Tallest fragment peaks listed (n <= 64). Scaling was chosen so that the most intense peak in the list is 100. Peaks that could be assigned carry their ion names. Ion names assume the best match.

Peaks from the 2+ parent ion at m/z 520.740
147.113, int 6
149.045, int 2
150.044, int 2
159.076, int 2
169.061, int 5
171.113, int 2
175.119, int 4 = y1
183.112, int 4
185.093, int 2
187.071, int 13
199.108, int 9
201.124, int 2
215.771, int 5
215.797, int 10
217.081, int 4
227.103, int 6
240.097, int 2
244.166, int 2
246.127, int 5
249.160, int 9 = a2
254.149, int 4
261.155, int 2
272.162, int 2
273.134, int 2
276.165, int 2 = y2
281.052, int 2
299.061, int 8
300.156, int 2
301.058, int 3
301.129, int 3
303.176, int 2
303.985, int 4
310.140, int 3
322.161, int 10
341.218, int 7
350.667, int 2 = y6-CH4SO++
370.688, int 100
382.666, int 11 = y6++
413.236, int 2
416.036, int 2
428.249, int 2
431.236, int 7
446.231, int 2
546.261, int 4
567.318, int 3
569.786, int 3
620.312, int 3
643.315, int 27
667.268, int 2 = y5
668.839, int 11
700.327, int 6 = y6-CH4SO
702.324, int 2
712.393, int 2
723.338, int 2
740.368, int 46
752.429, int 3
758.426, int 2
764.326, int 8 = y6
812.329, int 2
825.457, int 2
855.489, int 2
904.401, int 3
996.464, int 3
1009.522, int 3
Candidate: YIPDM[+15.9949]ETR
Est. probability: 90%
Modified residues: oxidation on M5
Calculated monoisotopic mass: 1039.4644 Da
Share of listed intensity explained: 11%
Bond coverage: 4 of 7
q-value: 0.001
Protein match: Eukaryotic translation initiation factor 2-alpha kinase 3 (EIF2AK3, A5D791)
Protein positions: 269-276
Protein's organism: Bos taurus
Neutral mass: 1039.465 Da
Probable co-eluting peptide: EGIPPDQQR [z=2] - 187.071 [b2], 300.156 [b3], 303.176 [y2], 431.236 [y3], 546.261 [y4], 643.315 [y5], 740.368 [y6]

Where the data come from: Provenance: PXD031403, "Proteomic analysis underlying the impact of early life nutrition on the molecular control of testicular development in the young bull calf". Origin (species): Bos taurus. Sample conditions: material: testes parenchyma. Proteolytic enzyme: trypsin. Acquired on Q Exactive with HCD.